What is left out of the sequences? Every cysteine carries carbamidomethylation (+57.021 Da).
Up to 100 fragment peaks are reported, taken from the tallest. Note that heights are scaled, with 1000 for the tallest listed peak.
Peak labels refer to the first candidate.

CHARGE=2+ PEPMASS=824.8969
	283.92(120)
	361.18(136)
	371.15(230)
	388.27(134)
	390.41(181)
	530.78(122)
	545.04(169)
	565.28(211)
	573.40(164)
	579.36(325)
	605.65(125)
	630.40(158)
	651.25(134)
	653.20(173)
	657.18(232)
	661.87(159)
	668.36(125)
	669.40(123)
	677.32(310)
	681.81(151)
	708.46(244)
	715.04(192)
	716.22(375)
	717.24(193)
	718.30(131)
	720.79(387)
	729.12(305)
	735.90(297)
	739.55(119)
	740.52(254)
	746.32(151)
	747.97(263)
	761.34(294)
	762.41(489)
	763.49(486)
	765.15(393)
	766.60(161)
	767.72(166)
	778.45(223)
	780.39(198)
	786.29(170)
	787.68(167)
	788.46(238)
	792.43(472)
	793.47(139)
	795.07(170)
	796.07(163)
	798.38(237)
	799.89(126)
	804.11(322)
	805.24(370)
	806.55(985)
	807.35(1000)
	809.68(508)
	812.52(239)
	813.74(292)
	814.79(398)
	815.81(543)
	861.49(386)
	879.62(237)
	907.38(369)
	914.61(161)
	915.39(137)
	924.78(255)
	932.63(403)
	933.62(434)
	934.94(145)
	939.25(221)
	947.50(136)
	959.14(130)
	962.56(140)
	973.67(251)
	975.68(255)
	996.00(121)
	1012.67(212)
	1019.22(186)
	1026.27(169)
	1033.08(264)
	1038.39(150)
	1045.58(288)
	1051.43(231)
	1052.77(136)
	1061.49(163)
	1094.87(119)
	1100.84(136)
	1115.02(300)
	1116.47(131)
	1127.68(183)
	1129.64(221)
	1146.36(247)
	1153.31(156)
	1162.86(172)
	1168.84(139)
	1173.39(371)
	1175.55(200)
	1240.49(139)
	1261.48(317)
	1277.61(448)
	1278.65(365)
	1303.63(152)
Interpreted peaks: 388.27: y(4), 861.49: y(9), 932.63: y(10), 1116.47: y(12), 1173.39: y(13), 788.46: b(9), 1261.48: b(14), 1045.58: y(11) or b(12), 815.81: parent-H2O²⁺
ID: GAAM[Oxidation]EGAIASGITDPSGK (confidence 90%)
Molecular formula: C67H113N19O27S
Bonds covered: 5 of 17
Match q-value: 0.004
Protein match: Uncharacterized protein (KP509_21G034800, A0A8T2S981)

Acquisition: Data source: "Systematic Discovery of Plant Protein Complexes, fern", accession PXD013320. Organism: Ceratopteris richardii. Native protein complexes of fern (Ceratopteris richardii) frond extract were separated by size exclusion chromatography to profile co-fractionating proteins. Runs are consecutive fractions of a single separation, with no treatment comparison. Experimental condition: run type: fraction series; material: frond extract; extract: native extract, size exclusion chromatography. Protease: trypsin. Instrument: Orbitrap Fusion. Fragment m/z values are accurate only to about 0.5.